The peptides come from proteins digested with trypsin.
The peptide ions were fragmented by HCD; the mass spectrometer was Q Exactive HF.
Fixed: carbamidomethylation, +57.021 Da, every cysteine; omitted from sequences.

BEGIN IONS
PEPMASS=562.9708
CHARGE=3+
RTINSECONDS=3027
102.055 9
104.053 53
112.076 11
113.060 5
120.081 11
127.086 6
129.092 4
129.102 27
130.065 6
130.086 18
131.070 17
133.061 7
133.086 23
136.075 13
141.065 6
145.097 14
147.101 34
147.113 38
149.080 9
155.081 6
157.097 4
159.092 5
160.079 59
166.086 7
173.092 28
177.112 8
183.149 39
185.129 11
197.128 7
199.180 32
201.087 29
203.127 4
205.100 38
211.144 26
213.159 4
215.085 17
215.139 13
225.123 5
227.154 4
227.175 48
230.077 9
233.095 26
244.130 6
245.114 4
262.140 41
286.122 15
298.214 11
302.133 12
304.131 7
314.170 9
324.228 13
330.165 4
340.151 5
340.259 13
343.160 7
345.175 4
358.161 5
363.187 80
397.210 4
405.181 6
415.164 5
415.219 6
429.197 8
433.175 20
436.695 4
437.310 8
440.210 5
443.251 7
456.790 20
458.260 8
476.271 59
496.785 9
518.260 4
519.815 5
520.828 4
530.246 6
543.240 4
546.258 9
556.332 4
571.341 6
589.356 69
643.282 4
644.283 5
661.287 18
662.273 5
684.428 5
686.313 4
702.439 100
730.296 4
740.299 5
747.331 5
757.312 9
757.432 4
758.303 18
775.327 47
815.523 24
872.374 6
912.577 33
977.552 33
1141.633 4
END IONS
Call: MTAELDNPLILLTDK, almost certain, 99%
PTMs: none; Molecular formula: C74H127N17O25S; Monoisotopic mass: 1685.8910 Da; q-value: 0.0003; Residues whose order the peaks leave open: M1-T2
Labelled peaks: 102.055 imm E, 104.053 imm M, 129.102 y1-H2O, 130.086 y1-NH3, 147.113 y1, 173.092 y3-H2O(2+), 183.149 internal PL-CO, 197.128 internal LT-H2O, 199.180 internal LI-CO, 201.087 internal AE, 205.100 a2, 211.144 internal PL, 215.085 b2-H2O, 215.139 internal LT, 227.175 internal LI, 230.077 internal DN, 233.095 b2, 244.130 y2-H2O, 245.114 y2-NH3, 262.140 y2, 286.122 b3-H2O, 302.133 internal TAE, 304.131 b3, 314.170 internal AEL, 324.228 internal PLI, 330.165 internal LTD, 340.151 internal ELD-H2O, 340.259 internal LIL, 343.160 internal LDN, 345.175 y3-H2O, 358.161 internal ELD, 363.187 y3, 405.181 a4, 415.164 b4-H2O, 415.219 internal TAEL, 429.197 internal AELD, 433.175 b4, 437.310 internal PLIL, 440.210 internal LDNP, 443.251 internal LLTD, 456.790 y8(2+), 458.260 y4-H2O, 476.271 y4, 518.260 a5, 546.258 b5, 571.341 y5-H2O, 589.356 y5, 661.287 b6, 684.428 y6-H2O, 702.439 y6, 747.331 a7, 757.312 b7-H2O, 758.303 b7-NH3, 775.327 b7, 815.523 y7, 872.374 b8, 912.577 y8